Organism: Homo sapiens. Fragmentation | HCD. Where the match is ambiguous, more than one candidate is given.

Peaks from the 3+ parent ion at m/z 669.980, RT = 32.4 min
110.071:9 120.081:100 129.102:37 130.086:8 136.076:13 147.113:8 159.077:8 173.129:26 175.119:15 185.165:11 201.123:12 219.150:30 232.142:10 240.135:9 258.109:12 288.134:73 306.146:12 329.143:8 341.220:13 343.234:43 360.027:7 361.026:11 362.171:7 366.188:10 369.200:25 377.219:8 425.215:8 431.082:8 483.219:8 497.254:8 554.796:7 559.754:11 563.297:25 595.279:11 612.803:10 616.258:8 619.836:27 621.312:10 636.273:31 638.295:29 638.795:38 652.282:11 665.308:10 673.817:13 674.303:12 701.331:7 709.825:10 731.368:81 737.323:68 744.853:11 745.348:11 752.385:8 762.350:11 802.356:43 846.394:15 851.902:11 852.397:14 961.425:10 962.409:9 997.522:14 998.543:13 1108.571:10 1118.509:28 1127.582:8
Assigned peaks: 175.119 y1 +R | 232.142 y2 +G | 369.200 y3 +H | 497.254 y4 +Q | 731.368 y6 +PH | 366.188 y6++ | 846.394 y7 +D | 961.425 y8 +D | 638.295 y12++ | 673.817 y13++ +A | 744.853 y15++ +AA | 802.356 y16++ +D | 851.902 y17++ +V | 159.077 b2 +GT | 306.146 b3 +F | 665.308 y13-NH3++ | 288.134 b3-H2O | 258.109 internal DAA | 362.171 internal FVD | 110.071 immonium H | 120.081 immonium F | 638.795 y12++ isotope | 745.348 y15++ isotope | 852.397 y17++ isotope
Ranking:
1) GTFVDAAASAGVDDPHQHGR, probability 99%
Modifications: none; Formula: C84H126N28O30; Theoretical neutral mass: 2006.9195 Da; From protein: Cartilage acidic protein 1 (CRTAC1, Q9NQ79); Observed mass: 2006.918 Da; Order not shown by the fragments: G1-T2, S9-V12, P15-H16